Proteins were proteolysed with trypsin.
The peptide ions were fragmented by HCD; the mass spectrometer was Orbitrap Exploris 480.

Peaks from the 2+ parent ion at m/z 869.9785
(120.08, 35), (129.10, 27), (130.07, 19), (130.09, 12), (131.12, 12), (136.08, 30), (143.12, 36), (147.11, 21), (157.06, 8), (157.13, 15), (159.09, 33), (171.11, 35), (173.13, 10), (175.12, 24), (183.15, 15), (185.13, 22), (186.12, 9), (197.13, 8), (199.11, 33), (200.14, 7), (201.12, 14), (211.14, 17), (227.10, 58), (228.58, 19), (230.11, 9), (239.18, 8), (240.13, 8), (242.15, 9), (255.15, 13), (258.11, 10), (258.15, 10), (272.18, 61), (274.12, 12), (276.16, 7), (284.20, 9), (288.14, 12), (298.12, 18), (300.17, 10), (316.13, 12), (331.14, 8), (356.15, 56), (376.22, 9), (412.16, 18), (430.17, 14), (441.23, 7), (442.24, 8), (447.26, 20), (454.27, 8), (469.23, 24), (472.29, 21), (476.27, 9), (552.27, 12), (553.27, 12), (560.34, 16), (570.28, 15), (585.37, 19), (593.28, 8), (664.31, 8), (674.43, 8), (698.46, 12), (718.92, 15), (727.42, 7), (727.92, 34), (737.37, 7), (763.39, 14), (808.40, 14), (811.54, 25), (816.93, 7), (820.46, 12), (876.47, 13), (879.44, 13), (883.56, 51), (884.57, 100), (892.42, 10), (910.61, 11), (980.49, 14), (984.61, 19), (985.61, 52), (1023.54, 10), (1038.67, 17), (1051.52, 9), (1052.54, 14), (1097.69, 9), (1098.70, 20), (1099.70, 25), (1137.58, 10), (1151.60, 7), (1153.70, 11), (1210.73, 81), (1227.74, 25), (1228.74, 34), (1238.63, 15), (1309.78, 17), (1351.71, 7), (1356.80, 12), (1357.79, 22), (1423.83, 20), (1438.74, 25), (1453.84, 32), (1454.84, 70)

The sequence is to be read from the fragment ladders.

The precursor at m/z 869.9785, charge 2+, has a neutral mass of 1737.942 Da.

Start at 19.018 (water plus a proton) and follow the y series from the C-terminus:
y1 175.12: +156.10 = R
y2 272.18: +97.06 = P
y4 472.29: +200.11 = a gap (could be L/I + S, or T + V, in either order)
y5 585.37: +113.08 = L/I
y6 698.46: +113.09 = L/I
y7 811.54: +113.08 = L/I
y8 910.61: +99.07 = V
y9 1038.67: +128.06 = Q
y10 1153.70: +115.03 = D
y11 1210.73: +57.03 = G
y12 1309.78: +99.05 = V
y13 1423.83: +114.05 = N
MH+ - last y ion: 315.12 = a gap (could be E + W, in either order)

The b series goes from the N-terminus, and its starting value is a proton (1.007):
b2 316.13: +315.12 = a gap (could be E + W, in either order)
b3 430.17: +114.04 = N

Reading, N- to C-terminus: [gap 315.12]NVGDQVLLL[gap 200.11]PR (unresolved stretches are given as masses). L is written for L/I.

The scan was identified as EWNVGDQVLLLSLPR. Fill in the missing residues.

EW weighs 315.122, for the gap of 315.12.
SL weighs 200.116, for the gap of 200.11.
The peptide's calculated mass is 1737.941 Da.

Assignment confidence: almost certain, 99%
Fragment assignments:
175.12 → y(1)+
272.18 → y(2)+
472.29 → y(4)+
585.37 → y(5)+
698.46 → y(6)+
811.54 → y(7)+
910.61 → y(8)+
1038.67 → y(9)+
1153.70 → y(10)+
1210.73 → y(11)+
1309.78 → y(12)+
1423.83 → y(13)+
316.13 → b(2)+
430.17 → b(3)+
298.12 → b(2)-H2O+
412.16 → b(3)-H2O+
288.14 → a(2)+
159.09 → Imm-W
Likely co-fragmented peptide: GLLPEELTPLILATQK (2+), giving y(1)+ 147.11, b(2)+ 171.11, b(3)+ 284.20, y(3)+ 376.22, y(4)+ 447.26, y(5)+ 560.34, y(8)+ 883.56, y(9)+ 984.61, y(10)+ 1097.69